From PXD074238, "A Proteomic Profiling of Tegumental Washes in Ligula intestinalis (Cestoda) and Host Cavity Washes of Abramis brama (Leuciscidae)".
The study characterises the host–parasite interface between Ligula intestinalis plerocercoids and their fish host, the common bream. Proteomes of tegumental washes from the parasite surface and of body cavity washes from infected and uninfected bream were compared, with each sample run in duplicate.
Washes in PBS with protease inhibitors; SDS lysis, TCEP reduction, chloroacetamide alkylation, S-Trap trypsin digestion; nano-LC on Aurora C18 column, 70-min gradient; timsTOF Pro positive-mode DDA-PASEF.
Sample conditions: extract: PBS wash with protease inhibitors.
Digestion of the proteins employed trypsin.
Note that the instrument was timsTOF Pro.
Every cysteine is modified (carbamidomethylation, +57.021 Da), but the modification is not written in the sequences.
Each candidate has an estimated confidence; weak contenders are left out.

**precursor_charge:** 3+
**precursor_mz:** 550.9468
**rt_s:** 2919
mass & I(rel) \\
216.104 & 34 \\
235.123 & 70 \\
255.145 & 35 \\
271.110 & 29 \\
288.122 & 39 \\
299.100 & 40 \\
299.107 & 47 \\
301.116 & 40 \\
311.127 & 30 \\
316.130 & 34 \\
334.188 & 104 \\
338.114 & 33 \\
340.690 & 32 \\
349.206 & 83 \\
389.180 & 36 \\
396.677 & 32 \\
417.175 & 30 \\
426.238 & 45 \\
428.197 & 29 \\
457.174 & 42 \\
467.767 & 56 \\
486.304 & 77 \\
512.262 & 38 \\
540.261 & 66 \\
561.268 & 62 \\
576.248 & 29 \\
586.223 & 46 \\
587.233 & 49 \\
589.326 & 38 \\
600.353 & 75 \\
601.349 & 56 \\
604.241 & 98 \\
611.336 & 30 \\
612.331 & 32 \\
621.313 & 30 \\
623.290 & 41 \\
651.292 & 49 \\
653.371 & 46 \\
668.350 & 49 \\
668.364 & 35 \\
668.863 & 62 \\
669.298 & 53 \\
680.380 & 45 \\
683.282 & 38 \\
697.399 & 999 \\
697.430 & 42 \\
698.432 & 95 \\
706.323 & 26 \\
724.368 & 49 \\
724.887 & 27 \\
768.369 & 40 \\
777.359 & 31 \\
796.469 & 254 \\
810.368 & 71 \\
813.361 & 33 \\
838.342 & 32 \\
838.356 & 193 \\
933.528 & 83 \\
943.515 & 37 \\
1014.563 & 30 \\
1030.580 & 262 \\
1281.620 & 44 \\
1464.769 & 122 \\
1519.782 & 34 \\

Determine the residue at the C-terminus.
Arginine, R.

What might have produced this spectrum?
WEGTFPHVPNITPR (0.99)

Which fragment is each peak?
255.145: y(2)-NH3; 316.130: b(2); 334.188: int. PHV; 340.690: y(6)-NH3^2; 349.206: y(6)^2; 426.238: int. PNIT; 428.197: b(7)^2; 486.304: y(4); 589.326: y(10)^2; 600.353: y(5); 668.364: y(12)^2; 680.380: y(6)-NH3; 697.399: y(6); 724.368: y(13)-NH3^2; 796.469: y(7); 933.528: y(8); 1030.580: y(9); 1464.769: y(13)

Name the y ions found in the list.
y4, y5, y6, y7, y8, y9, y10, y12 and y13.

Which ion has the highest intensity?
That's y(6) at m/z 697.399, in other words the last 6 residues (PNITPR), charge 1+.

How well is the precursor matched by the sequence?
Error in ppm: -7.8 (calculated m/z 550.9511).